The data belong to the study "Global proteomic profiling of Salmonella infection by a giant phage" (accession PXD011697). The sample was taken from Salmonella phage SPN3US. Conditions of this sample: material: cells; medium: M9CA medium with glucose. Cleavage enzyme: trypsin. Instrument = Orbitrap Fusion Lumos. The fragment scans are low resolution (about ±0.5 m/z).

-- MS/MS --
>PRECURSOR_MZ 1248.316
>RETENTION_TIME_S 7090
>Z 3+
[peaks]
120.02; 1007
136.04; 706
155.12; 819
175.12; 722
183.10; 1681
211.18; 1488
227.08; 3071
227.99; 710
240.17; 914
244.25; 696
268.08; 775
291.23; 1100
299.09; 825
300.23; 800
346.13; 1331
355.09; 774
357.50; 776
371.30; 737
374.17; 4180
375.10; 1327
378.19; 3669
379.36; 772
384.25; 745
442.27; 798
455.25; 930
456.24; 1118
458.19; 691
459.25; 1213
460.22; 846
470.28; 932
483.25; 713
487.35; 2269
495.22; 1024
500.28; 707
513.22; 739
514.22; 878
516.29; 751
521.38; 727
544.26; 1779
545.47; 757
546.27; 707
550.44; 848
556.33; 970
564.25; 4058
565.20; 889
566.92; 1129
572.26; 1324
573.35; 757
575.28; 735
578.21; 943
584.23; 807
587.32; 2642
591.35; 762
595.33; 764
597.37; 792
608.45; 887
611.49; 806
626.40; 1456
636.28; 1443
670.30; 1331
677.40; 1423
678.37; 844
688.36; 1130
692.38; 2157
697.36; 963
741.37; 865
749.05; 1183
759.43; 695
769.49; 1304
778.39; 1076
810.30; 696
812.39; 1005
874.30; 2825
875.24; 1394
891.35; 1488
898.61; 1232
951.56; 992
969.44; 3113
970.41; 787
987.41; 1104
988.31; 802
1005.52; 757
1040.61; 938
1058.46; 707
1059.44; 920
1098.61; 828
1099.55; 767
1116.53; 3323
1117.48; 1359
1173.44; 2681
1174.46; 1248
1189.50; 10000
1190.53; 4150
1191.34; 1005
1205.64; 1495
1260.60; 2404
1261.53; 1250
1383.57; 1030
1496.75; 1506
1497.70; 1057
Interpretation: [+26.0157]-KASQNTIEAFGPLLPEFLGGSADLAPSNLTLWSGSK
Confidence: 70%
Measured neutral mass: 3741.926 Da
Annotation:
ion	m/z
y3	291.23
y4	378.19
y5	564.25
y6	677.40
y7	778.39
y8	891.35
y9	1005.52
y11	1189.50
y11++	595.33
y12	1260.60
b1	155.12
b7	769.49
b9	969.44
b10	1116.53
b11	1173.44
b11++	587.32
b13	1383.57
b13++	692.38
b14	1496.75
b14++	749.05
a7	741.37
imm(F)	120.02
y4 isotope	379.36
y5 isotope	565.20
b9 isotope	970.41
b10 isotope	1117.48
b11 isotope	1174.46
y11 isotope	1190.53
y12 isotope	1261.53
b14 isotope	1497.70